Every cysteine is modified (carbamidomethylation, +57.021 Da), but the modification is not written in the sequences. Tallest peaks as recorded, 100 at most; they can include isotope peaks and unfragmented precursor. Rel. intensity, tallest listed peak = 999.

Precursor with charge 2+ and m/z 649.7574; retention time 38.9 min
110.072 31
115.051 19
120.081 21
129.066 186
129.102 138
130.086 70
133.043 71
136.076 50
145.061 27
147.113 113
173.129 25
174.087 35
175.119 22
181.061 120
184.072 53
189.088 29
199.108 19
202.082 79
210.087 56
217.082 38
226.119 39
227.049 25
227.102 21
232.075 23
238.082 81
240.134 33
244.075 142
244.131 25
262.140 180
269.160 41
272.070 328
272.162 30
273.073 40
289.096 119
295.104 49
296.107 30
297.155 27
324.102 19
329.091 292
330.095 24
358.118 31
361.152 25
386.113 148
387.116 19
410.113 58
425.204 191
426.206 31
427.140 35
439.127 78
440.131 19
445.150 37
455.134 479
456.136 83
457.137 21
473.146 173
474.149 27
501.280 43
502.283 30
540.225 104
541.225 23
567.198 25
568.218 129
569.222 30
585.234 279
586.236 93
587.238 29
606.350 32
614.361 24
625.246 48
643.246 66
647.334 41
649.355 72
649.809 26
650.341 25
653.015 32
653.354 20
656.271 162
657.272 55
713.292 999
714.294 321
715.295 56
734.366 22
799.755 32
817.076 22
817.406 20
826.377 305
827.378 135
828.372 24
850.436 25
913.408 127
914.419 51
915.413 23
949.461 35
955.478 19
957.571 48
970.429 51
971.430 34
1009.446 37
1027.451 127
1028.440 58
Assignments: internal GG = 115.05, internal GA = 129.07, y1-18 = 129.10, y1-17 = 130.09, imm(C(cam)) = 133.04, imm(Y) = 136.08, internal GS = 145.06, y1 = 147.11, internal GGS-18 = 184.07, internal GGS = 202.08, internal AC = 232.08, a2 = 244.08, y2-18 = 244.13, y2 = 262.14, b2 = 272.07, b2 M+1 = 273.07, internal GAC = 289.10, internal CY-28 = 296.11, internal CY = 324.10, b3 = 329.09, b3 M+1 = 330.10, a4 = 358.12, b4 = 386.11, b4 M+1 = 387.12, y3 = 425.20, y3 M+1 = 426.21, internal CYD = 439.13, internal CYD M+1 = 440.13, a5 = 445.15, b5-18 = 455.13, b5-18 M+1 = 456.14, b5-18 M+2 = 457.14, b5 = 473.15, b5 M+1 = 474.15, b6-18 = 568.22, b6-18 M+1 = 569.22, y4 = 585.23, y4 M+1 = 586.24, y4 M+2 = 587.24, b7-18 = 625.25, b7 = 643.25, y5 = 656.27, y5 M+1 = 657.27, y6 = 713.29, y6 M+1 = 714.29, y6 M+2 = 715.30, y7 = 826.38, y7 M+1 = 827.38, y8 = 913.41, y8 M+1 = 914.42, y9 = 970.43, y9 M+1 = 971.43, y10-18 = 1009.45, y10 = 1027.45
Candidate: [Gln->pyro-Glu]-QCGGSLGACYDK, 90%
Mods: cyclisation to pyroglutamate on the N-terminus; Calculated mass: 1297.5067 Da; Error: -5.0 ppm; From protein: B-cell lymphoma/leukemia 11B (BCL11B, Q9C0K0); Position in protein: 80-91

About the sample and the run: This one is from Homo sapiens. Sample details: strain: U2OS; treatment: hydroxyurea; time: 24 h; extract: His10-SUMO-2 conjugate purification (denaturing). Proteins were subjected to digestion with trypsin. The technique used to fragment the peptides was HCD.